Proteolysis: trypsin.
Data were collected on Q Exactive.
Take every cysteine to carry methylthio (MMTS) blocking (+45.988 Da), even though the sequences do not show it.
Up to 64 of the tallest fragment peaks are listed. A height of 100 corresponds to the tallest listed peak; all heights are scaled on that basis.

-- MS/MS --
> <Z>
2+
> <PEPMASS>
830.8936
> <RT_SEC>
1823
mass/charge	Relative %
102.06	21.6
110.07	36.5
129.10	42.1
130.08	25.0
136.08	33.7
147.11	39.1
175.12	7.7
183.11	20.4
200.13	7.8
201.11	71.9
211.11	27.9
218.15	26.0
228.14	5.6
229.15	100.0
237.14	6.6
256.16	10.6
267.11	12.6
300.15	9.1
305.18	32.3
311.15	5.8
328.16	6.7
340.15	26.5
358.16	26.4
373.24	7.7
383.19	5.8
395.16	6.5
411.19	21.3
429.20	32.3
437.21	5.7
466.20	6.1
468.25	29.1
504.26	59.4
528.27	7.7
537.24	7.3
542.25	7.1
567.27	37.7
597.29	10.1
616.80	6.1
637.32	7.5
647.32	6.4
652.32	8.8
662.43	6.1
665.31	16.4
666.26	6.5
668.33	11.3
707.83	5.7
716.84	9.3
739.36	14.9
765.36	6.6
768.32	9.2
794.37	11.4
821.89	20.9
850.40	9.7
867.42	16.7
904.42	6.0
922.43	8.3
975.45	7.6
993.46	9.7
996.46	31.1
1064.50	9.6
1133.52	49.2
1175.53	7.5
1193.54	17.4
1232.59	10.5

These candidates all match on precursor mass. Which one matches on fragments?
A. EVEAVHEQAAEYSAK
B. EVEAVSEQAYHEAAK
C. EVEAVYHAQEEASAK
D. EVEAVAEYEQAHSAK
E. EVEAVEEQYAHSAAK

Choice A (EVEAVHEQAAEYSAK).

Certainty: 0.99
Ions assigned: 102.06 (a1) | 110.07 (H immonium) | 129.10 (y1-H2O) | 136.08 (Y immonium) | 147.11 (y1) | 218.15 (y2) | 237.14 (int. VH) | 267.11 (int. HE) | 300.15 (int. VEA) | 305.18 (y3) | 340.15 (b3-H2O) | 358.16 (b3) | 411.19 (b4-H2O) | 429.20 (b4) | 437.21 (int. EAVH) | 466.20 (int. HEQA) | 468.25 (y4) | 528.27 (b5) | 567.27 (y10²⁺) | 597.29 (y5) | 616.80 (y11²⁺) | 647.32 (b6-H2O) | 652.32 (y12²⁺) | 668.33 (y6) | 707.83 (y13-H2O²⁺) | 716.84 (y13²⁺) | 739.36 (y7) | 794.37 (b7) | 821.89 (precursor-H2O²⁺) | 850.40 (y8-NH3) | 867.42 (y8) | 904.42 (b8-H2O) | 922.43 (b8) | 975.45 (b9-H2O) | 993.46 (b9) | 996.46 (y9) | 1064.50 (b10) | 1133.52 (y10) | 1175.53 (b11-H2O) | 1193.54 (b11) | 1232.59 (y11)